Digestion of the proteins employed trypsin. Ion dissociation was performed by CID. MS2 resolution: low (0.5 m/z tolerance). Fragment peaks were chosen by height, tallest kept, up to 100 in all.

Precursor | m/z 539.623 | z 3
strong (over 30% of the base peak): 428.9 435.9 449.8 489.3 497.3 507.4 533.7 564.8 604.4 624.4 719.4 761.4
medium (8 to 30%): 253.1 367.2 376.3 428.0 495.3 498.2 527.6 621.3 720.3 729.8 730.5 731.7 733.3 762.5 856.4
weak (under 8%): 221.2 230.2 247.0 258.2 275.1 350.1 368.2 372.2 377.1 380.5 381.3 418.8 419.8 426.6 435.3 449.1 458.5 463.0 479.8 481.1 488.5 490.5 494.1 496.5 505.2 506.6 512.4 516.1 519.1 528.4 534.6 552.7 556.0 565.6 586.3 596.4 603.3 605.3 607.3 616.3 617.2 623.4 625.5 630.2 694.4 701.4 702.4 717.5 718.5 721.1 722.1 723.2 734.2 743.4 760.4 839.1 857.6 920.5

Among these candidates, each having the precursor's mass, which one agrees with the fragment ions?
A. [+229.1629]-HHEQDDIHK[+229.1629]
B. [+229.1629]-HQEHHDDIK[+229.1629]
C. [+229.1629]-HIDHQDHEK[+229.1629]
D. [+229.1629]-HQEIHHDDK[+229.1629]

Answer: B, [+229.1629]-HQEHHDDIK[+229.1629]. A count of matched b and y ions gives 11 for A, 16 for B, 7 for C and 10 for D.

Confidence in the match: 99%
Fragment annotation: 367.2: b1, 376.3: y1, 377.1: y1 isotope, 381.3: b4 2+, 428.9: y5 2+, 449.8: b5 2+, 489.3: y2, 490.5: y2 isotope, 495.3: b2, 497.3: y6 2+, 507.4: b6 2+, 533.7: prec-H2O 3+, 564.8: b7 2+, 596.4: a3, 604.4: y3, 605.3: y3 isotope, 607.3: b3-NH3, 621.3: b8 2+, 624.4: b3, 625.5: b3 isotope, 701.4: y4-H2O, 702.4: y4-H2O isotope, 719.4: y4, 720.3: y4 isotope, 761.4: b4, 762.5: b4 isotope, 856.4: y5, 857.6: y5 isotope